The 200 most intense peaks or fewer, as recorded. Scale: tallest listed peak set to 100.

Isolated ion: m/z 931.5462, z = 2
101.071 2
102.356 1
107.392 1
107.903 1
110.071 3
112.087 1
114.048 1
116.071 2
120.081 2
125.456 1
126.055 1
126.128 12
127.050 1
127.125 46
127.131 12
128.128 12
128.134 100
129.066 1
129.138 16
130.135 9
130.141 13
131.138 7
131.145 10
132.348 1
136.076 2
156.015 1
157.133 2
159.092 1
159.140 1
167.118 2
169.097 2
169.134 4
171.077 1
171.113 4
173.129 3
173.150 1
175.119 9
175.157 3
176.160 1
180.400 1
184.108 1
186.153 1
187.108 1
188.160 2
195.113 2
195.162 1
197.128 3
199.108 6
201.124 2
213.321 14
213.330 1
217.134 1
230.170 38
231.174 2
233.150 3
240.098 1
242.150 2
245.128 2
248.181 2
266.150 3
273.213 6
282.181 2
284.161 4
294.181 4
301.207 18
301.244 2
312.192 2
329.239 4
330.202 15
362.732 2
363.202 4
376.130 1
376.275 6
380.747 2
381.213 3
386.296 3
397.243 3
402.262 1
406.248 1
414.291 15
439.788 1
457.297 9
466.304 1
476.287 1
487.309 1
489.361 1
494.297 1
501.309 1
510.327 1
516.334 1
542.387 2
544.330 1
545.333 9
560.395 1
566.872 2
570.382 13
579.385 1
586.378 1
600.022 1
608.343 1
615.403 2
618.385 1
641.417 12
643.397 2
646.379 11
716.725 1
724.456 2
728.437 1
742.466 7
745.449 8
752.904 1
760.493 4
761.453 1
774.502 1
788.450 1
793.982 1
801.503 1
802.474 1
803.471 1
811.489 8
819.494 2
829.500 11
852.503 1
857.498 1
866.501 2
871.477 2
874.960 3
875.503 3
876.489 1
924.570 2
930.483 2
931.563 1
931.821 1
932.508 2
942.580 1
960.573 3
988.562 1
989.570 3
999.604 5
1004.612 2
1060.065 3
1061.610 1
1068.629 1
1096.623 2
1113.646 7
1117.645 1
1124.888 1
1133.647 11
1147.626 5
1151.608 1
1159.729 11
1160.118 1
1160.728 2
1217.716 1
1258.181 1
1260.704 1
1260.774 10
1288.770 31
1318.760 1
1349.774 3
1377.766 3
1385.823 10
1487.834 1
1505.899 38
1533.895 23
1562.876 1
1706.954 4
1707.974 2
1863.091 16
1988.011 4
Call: (+229.16)-ALMTVGK(+229.16)EPFPTI (0.99)
PTMs: a TMT 6/10/11-plex tag on the N-terminus and a TMT 6/10/11-plex tag on K7
Formula: C81[13C]8H146N16[15N]2O22S
Monoisotopic mass: 1861.0789 Da
Precursor error: -0.6 ppm
Bonds covered: 11 of 12
Taxon: Homo sapiens
Peptide ends: one end was not made by the enzyme
Assignments: 233.150 -> y2 | 330.202 -> y3 | 1117.645 -> y8 | 301.207 -> b1 | 414.291 -> b2 | 545.333 -> b3 | 646.379 -> b4 | 745.449 -> b5 | 802.474 -> b6 | 1159.729 -> b7 | 1288.770 -> b8 | 1385.823 -> b9 | 312.192 -> y3-H2O | 273.213 -> a1 | 386.296 -> a2 | 618.385 -> a4 | 1260.774 -> a8 | 544.330 -> int(GK(+229.16)E) | 615.403 -> int(TVGK(+229.16)) | 643.397 -> int(VGK(+229.16)E) | 120.081 -> imm. F | 230.170 -> cleaved tag | 126.128 -> reporter ion | 127.125 -> reporter ion | 127.131 -> reporter ion | 128.128 -> reporter ion | 128.134 -> reporter ion | 129.138 -> reporter ion | 130.135 -> reporter ion | 130.141 -> reporter ion | 131.138 -> reporter ion | 131.145 -> reporter ion | 231.174 -> cleaved tag isotope | 1160.728 -> b7 isotope

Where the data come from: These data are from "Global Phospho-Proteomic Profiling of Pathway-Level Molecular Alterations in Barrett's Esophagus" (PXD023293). The sample under study is from Homo sapiens. Protein digestion was performed with trypsin. What were the spectra measured on? Q Exactive HF-X. These are deconvoluted peaks, so an ion of higher charge, the precursor included, can appear at its 1+ m/z.